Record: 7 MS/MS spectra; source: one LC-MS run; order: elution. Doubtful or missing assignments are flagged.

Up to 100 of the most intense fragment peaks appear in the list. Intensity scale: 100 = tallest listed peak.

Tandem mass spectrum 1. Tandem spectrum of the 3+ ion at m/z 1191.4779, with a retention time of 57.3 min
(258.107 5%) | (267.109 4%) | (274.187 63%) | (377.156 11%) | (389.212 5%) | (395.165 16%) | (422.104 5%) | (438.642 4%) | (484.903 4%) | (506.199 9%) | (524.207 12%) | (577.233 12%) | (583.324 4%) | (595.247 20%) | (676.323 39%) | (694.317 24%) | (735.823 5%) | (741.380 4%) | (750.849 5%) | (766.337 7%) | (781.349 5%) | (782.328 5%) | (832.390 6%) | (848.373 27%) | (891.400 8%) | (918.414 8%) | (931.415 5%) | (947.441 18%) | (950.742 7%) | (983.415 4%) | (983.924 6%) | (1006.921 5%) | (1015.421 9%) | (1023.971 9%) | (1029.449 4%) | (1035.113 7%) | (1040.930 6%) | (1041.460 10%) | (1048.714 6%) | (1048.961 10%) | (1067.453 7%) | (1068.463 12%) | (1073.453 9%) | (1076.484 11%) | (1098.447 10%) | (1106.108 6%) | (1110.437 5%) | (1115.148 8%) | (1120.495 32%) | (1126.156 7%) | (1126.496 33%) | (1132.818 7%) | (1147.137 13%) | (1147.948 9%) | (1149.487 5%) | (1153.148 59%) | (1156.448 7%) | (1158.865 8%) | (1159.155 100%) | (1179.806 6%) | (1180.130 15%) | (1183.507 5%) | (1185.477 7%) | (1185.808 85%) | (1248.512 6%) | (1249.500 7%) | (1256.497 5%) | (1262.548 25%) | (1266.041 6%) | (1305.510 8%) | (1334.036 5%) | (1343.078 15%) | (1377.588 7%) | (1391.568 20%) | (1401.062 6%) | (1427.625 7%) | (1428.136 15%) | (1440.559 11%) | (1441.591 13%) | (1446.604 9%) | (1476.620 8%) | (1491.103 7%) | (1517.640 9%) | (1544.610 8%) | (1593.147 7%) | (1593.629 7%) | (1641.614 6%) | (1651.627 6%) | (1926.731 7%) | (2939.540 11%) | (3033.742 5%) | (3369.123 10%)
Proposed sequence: EQHEAVSQAT[Phospho]TTEHLS[Phospho]EASDGEEVGNGETDVR
Chance of being right: 15%
Close rivals: EQHEAVSQATT[Phospho]TEHLS[Phospho]EASDGEEVGNGETDVR (confidence 15%); EQHEAVSQAT[Phospho]TTEHLSEAS[Phospho]DGEEVGNGETDVR (confidence 15%); EQHEAVSQATT[Phospho]TEHLSEAS[Phospho]DGEEVGNGETDVR (confidence 15%)
The site of the modification is ambiguous.
Marked peaks under the best match: 274.19 -> y2; 389.21 -> y3; 676.32 -> y6; 1040.93 -> y19++; 258.11 -> b2; 395.17 -> b3; 524.21 -> b4; 595.25 -> b5; 694.32 -> b6; 781.35 -> b7; 1156.45 -> b20++; 1446.60 -> y14-NH3; 1517.64 -> y15-NH3; 1926.73 -> y18-NH3; 377.16 -> b3-H2O; 506.20 -> b4-H2O; 577.23 -> b5-H2O; 891.40 -> b8-H2O; 766.34 -> b14-H3PO4++; 1147.95 -> b20-NH3++; 1343.08 -> b25-H3PO4++; 1440.56 -> b26-NH3++; 1641.61 -> b30-NH3++; 1185.48 -> prec-H2O+++; 1185.81 -> prec-NH3+++

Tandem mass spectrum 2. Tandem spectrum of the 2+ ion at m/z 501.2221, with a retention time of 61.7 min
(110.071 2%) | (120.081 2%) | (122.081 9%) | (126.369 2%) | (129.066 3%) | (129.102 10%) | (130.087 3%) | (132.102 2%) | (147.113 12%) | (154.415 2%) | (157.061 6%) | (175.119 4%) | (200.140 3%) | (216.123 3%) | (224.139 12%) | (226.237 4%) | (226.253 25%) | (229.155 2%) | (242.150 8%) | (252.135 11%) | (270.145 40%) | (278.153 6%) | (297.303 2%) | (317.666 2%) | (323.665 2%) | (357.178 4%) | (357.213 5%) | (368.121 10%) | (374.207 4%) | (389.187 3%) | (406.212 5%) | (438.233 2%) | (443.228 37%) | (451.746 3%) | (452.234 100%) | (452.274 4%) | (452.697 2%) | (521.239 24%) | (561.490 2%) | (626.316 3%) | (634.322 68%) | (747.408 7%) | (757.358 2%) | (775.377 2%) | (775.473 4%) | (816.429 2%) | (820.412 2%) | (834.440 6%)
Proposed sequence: S[Phospho]SLLDQMK
Chance of being right: 95%
Close rivals: SS[Phospho]LLDQMK (confidence 5%)
The site of the modification is ambiguous.
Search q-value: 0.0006
Marked peaks under the best match: 147.11 -> y1; 278.15 -> y2; 406.21 -> y3; 521.24 -> y4; 634.32 -> y5; 317.67 -> y5++; 747.41 -> y6; 374.21 -> y6++; 834.44 -> y7; 368.12 -> b3; 129.10 -> y1-H2O; 130.09 -> y1-NH3; 389.19 -> y3-NH3; 816.43 -> y7-H2O; 157.06 -> b2-H3PO4; 270.15 -> b3-H3PO4; 626.32 -> b6-H3PO4; 757.36 -> b7-H3PO4; 452.23 -> prec-H3PO4++; 357.18 -> int. LDQ

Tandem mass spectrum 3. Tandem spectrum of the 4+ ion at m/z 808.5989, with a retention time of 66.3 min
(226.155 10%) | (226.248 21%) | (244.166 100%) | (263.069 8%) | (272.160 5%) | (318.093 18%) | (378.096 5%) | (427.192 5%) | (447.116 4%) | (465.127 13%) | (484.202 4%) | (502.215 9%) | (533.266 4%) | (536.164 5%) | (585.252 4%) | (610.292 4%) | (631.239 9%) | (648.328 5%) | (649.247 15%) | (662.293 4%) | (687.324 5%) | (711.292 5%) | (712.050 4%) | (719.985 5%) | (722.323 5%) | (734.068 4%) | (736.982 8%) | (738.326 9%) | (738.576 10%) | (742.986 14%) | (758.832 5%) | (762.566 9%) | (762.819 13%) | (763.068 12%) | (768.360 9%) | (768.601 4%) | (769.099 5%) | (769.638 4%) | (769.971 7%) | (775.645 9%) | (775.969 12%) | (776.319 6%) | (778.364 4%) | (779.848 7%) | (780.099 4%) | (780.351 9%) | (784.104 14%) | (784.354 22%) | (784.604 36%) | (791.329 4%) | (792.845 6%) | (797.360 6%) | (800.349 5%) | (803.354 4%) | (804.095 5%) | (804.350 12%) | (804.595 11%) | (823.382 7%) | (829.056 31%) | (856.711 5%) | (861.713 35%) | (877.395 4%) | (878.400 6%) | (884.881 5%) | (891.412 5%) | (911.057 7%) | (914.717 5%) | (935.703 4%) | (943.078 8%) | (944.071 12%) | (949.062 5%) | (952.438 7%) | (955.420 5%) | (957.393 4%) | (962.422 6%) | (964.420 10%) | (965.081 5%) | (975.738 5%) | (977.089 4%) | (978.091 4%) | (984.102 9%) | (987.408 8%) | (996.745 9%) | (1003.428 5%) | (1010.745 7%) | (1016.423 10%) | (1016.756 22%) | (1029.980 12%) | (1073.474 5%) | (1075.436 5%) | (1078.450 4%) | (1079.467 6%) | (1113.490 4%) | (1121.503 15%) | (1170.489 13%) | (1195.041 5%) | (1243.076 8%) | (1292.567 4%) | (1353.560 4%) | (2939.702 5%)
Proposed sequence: ALSDDM[Oxidation]PSGANPYQHDGAGVS[Phospho]LNVENHDPK
Chance of being right: 90%
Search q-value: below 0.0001
Marked peaks: 244.17 -> y2; 610.29 -> y5; 952.44 -> y8; 533.27 -> y9++; 758.83 -> y14++; 884.88 -> y16++; 800.35 -> y22+++; 861.71 -> y24+++; 949.06 -> y26+++; 987.41 -> y27+++; 1016.42 -> y28+++; 762.57 -> y28++++; 272.16 -> b3; 502.22 -> b5; 649.25 -> b6; 1075.44 -> b11; 996.75 -> b28+++; 226.16 -> y2-H2O; 722.32 -> y6-NH3; 1029.98 -> y19-H3PO4++; 1243.08 -> y24-H3PO4++; 484.20 -> b5-H2O; 585.25 -> b6-CH4SO; 631.24 -> b6-H2O; 784.10 -> prec-H3PO4++++; 804.10 -> prec-H2O++++; 804.35 -> prec-NH3++++; 318.09 -> int. SDD; 378.10 -> int. DDM[Oxidation]; 427.19 -> int. PSGAN; 465.13 -> int. SDDM[Oxidation]; 762.82 -> y28++++ M+1; 763.07 -> y28++++ M+2; 784.35 -> prec-H3PO4++++ M+1; 784.60 -> prec-H3PO4++++ M+2; 804.60 -> prec-NH3++++ M+1; 1016.76 -> y28+++ M+1

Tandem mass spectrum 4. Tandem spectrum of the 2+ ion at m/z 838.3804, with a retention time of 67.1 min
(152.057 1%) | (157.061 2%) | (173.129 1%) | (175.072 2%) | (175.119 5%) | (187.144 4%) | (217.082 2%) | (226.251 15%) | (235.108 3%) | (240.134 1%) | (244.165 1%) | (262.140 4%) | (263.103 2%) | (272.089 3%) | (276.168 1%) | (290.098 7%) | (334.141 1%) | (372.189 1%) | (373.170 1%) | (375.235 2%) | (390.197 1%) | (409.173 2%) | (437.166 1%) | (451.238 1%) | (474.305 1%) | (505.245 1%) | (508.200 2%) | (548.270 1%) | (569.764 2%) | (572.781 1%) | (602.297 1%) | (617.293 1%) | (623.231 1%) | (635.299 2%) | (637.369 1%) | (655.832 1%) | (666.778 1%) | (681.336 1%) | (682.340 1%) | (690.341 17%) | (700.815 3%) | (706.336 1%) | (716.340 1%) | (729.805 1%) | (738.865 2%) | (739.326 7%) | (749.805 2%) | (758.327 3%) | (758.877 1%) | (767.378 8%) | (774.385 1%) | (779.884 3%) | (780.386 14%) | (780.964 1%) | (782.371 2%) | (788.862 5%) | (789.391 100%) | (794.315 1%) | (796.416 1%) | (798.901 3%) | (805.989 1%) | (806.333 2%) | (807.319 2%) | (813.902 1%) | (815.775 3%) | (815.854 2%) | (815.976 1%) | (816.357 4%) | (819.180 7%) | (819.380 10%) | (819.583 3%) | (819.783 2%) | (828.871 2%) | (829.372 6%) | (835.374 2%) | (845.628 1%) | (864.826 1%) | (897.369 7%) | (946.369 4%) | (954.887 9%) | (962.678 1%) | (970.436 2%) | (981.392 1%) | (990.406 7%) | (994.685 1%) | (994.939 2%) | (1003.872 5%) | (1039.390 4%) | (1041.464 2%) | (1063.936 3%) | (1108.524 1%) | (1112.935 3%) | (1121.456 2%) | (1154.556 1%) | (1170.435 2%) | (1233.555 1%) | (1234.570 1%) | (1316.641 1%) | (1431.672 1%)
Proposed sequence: TPS[Phospho]RLAGMFSGTQDK
Chance of being right: 95%
From protein: LIM domain-containing protein WLIM2a (WLIN2A, O04193)
Marked peaks: 262.14 -> y2; 390.20 -> y3; 548.27 -> y5; 782.37 -> y7; 970.44 -> y9; 1154.56 -> y11; 655.83 -> y12++; 739.33 -> y13++; 635.30 -> b5; 706.34 -> b6; 1041.46 -> b9; 372.19 -> y3-H2O; 373.17 -> y3-NH3; 690.34 -> y13-H3PO4++; 738.87 -> y14-H3PO4++; 617.29 -> b5-H2O; 796.42 -> b8-H3PO4; 1316.64 -> b13-H3PO4; 1431.67 -> b14-H3PO4; 716.34 -> b14-H3PO4++; 789.39 -> prec-H3PO4++; 829.37 -> prec-H2O++; 235.11 -> int. FS

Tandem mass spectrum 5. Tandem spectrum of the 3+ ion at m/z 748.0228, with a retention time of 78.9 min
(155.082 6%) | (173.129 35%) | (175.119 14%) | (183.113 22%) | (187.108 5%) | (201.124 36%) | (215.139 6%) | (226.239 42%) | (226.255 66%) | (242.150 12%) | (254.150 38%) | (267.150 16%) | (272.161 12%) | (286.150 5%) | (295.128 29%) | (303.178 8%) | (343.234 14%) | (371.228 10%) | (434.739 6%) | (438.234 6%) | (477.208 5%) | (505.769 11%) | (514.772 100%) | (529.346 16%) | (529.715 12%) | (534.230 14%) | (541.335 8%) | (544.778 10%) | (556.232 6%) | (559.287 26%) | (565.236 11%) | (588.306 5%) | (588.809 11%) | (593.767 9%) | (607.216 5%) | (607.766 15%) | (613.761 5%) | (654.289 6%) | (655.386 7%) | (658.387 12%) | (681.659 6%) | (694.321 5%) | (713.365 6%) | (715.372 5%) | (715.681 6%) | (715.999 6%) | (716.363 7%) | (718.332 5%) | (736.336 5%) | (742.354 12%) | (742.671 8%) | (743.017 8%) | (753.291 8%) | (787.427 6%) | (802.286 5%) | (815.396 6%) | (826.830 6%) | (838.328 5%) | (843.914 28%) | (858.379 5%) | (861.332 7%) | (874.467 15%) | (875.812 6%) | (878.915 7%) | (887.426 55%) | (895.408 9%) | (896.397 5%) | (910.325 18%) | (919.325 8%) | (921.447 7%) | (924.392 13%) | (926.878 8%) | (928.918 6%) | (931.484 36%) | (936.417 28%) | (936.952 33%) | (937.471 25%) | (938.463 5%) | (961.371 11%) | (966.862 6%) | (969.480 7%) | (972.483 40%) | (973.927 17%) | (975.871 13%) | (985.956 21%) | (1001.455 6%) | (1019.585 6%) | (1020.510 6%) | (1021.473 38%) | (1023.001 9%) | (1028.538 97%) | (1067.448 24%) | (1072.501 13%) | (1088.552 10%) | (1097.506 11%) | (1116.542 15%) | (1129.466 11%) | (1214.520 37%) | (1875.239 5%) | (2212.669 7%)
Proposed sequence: VTAVSGS[Phospho]RDNFPGSEELLQR
Chance of being right: 99%
Marked peaks: 175.12 -> y1; 303.18 -> y2; 529.35 -> y4; 658.39 -> y5; 787.43 -> y6; 874.47 -> y7; 931.48 -> y8; 1028.54 -> y9; 514.77 -> y9++; 588.31 -> y10++; 936.42 -> y16++; 985.96 -> y17++; 1021.47 -> y18++; 201.12 -> b2; 272.16 -> b3; 371.23 -> b4; 477.21 -> b9++; 1067.45 -> b10; 534.23 -> b10++; 1214.52 -> b11; 607.77 -> b11++; 286.15 -> y2-NH3; 505.77 -> y9-H2O++; 815.40 -> y14-H3PO4++; 843.91 -> y15-H3PO4++; 887.43 -> y16-H3PO4++; 972.48 -> y18-H3PO4++; 1023.00 -> y19-H3PO4++; 183.11 -> b2-H2O; 254.15 -> b3-H2O; 969.48 -> b10-H3PO4; 1116.54 -> b11-H3PO4; 921.45 -> b18-H3PO4++; 173.13 -> a2; 343.23 -> a4; 155.08 -> int. PG; 187.11 -> int. VS; 242.15 -> int. LQ

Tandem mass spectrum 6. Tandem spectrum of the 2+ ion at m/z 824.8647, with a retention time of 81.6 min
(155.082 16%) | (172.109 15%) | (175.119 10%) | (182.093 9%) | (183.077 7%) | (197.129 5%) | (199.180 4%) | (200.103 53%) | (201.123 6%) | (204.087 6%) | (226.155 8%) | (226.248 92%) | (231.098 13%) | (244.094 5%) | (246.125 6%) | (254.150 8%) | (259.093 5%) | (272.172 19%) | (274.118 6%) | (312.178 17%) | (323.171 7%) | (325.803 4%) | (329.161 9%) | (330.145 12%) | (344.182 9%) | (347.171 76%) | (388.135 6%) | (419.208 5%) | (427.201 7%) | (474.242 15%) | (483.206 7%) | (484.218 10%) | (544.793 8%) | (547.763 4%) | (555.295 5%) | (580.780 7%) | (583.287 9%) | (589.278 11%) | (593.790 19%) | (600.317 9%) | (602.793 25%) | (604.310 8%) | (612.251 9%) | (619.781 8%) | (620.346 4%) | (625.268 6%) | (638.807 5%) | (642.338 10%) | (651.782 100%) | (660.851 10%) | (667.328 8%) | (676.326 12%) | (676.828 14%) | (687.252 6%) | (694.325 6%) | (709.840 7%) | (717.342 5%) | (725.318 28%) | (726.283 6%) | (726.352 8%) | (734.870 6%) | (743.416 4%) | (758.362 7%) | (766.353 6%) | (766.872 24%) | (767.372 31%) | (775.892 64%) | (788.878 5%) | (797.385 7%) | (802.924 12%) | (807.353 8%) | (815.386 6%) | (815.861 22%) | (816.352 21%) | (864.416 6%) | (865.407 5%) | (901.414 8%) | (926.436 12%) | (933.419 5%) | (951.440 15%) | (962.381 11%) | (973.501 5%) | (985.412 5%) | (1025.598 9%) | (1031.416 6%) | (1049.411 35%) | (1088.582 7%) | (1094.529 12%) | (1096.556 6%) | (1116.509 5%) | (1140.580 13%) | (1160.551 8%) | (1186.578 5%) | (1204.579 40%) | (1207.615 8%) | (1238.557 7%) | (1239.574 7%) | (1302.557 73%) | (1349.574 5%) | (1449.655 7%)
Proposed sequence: QAFPGVSFQTS[Phospho]M[Oxidation]PR
Chance of being right: 70%
Close rivals: QAFPGVSFQT[Phospho]SM[Oxidation]PR (confidence 25%)
The site of the modification is ambiguous.
Marked peaks under the best match: 175.12 -> y1; 272.17 -> y2; 419.21 -> y3; 687.25 -> y5; 962.38 -> y7; 1049.41 -> y8; 1302.56 -> y11; 651.78 -> y11++; 725.32 -> y12++; 200.10 -> b2; 347.17 -> b3; 600.32 -> b6; 589.28 -> y5-H3PO4; 717.34 -> y6-H3PO4; 951.44 -> y8-H3PO4; 985.41 -> y8-CH4SO; 1204.58 -> y11-H3PO4; 1238.56 -> y11-CH4SO; 602.79 -> y11-H3PO4++; 619.78 -> y11-CH4SO++; 676.33 -> y12-H3PO4++; 182.09 -> b2-H2O; 183.08 -> b2-NH3; 329.16 -> b3-H2O; 330.15 -> b3-NH3; 427.20 -> b4-NH3; 484.22 -> b5-NH3; 583.29 -> b6-NH3; 172.11 -> a2; 815.86 -> prec-H2O++; 816.35 -> prec-NH3++; 155.08 -> int. PG; 254.15 -> int. PGV; 676.83 -> y12-H3PO4++ M+1

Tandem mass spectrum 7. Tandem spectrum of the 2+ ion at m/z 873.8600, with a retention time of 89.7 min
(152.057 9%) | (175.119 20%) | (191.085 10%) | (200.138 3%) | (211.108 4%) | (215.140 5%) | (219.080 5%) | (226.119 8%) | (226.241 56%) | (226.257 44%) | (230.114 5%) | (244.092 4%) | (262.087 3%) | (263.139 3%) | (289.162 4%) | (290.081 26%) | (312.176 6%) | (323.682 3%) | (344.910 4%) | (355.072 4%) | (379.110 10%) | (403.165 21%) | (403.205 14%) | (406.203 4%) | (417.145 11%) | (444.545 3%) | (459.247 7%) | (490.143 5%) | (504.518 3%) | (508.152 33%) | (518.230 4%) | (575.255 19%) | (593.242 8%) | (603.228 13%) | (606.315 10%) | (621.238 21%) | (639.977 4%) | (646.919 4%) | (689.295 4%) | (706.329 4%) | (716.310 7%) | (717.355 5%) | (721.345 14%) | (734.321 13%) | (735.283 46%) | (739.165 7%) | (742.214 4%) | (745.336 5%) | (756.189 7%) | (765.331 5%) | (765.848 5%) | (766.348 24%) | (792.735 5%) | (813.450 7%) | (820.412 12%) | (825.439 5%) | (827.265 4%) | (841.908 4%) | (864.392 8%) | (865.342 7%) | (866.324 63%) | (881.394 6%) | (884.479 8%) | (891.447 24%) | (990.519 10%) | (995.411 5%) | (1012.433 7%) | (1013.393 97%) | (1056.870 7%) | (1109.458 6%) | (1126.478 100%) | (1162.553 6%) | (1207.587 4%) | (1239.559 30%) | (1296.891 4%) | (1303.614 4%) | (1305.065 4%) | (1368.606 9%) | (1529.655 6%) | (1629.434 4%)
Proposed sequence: SMC[Carbamidomethyl]EILFMC[Carbamidomethyl]GDNNR
Chance of being right: 99%
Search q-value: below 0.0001
Marked peaks: 175.12 -> y1; 289.16 -> y2; 403.21 -> y3; 518.23 -> y4; 575.26 -> y5; 735.28 -> y6; 866.32 -> y7; 1013.39 -> y8; 1126.48 -> y9; 1239.56 -> y10; 1368.61 -> y11; 219.08 -> b2; 379.11 -> b3; 508.15 -> b4; 621.24 -> b5; 734.32 -> b6; 881.39 -> b7; 1012.43 -> b8; 1109.46 -> y9-NH3; 490.14 -> b4-H2O; 603.23 -> b5-H2O; 716.31 -> b6-H2O; 191.09 -> a2; 593.24 -> a5; 706.33 -> a6; 865.34 -> prec-NH3++; 262.09 -> int. C[Carbamidomethyl]E-CO; 290.08 -> int. C[Carbamidomethyl]E; 403.17 -> int. C[Carbamidomethyl]EI

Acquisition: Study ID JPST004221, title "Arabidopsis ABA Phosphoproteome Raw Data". The sample was sourced from Arabidopsis thaliana. Conditions of this sample: strain: Col-0; genotype: wild type; material: root; treatment: abscisic acid (ABA); dose: 50 µM; time: 0 min; extract: phosphopeptide enrichment (HAMMOC). The proteins were cleaved with trypsin. Instrument and fragmentation method: Q Exactive, HCD.